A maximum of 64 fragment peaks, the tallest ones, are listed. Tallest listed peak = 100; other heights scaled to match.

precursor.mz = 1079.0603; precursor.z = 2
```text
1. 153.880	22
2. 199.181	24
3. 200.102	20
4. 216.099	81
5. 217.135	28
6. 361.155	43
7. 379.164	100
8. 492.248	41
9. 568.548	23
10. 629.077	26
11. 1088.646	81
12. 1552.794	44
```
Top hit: unidentified

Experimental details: Origin (species): Borreliella burgdorferi. Conditions of this sample: strain: B31; time: stationary phase; method: Q Exactive.